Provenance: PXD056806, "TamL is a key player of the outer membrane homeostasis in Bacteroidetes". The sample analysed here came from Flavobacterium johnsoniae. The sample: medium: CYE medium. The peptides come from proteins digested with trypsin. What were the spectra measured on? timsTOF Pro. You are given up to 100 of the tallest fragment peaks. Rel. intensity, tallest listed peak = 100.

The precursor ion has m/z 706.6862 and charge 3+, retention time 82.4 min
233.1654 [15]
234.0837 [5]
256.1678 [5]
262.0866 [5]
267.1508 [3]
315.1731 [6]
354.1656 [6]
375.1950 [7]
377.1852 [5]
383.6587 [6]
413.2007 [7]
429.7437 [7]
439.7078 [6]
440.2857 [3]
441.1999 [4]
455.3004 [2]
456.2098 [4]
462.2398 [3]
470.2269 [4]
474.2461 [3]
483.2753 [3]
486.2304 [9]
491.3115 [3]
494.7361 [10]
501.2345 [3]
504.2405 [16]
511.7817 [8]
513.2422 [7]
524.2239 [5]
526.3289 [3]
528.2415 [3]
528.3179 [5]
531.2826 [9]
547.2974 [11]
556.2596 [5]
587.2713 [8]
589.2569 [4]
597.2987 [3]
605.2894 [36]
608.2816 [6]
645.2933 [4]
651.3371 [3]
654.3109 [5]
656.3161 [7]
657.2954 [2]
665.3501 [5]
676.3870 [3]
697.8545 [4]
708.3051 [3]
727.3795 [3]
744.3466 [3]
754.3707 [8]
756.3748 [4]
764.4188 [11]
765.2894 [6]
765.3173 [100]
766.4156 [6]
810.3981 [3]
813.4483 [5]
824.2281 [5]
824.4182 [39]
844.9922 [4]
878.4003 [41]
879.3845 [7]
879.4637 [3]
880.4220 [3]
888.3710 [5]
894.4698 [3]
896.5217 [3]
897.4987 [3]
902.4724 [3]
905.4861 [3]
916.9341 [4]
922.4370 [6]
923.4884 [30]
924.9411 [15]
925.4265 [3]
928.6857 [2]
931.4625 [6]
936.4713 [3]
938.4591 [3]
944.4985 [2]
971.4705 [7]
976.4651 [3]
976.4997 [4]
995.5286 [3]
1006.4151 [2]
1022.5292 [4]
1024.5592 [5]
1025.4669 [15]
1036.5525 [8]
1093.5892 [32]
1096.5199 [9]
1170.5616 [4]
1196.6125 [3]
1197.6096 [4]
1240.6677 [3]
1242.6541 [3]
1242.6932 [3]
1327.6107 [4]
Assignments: 375.20 [y3+ +EAR], 504.24 [y4+ +E], 605.29 [y5+ +T], 765.32 [y6+ +C(+57.02)], 878.40 [y7+ +L], 439.71 [y7++], 1025.47 [y8+ +F], 513.24 [y8++], 1096.52 [y9+ +A], 924.94 [y17++], 597.30 [b6+], 824.42 [b9+ +IGG], 923.49 [b10+ +V], 1093.59 [b12+ +VA], 1240.67 [b13+ +F], 486.23 [y4-H2O+], 587.27 [y5-H2O+], 810.40 [y15-NH3++], 905.49 [b10-H2O+], 256.17 [int GVV], 262.09 [int C(+57.02)T], 441.20 [int LPDD]
ID: VGLPDDIGGVVAFLC(+57.02)TEEAR, 0.99
Chemical formula: C92H148N24O31S
Error: -4.5 ppm
Bonds covered: 11 of 19
Protein's organism: Flavobacterium johnsoniae
Measured neutral mass: 2117.037 Da
Residues the ladder does not order: V1-L3, P4-D6, I7-G9, E18-R20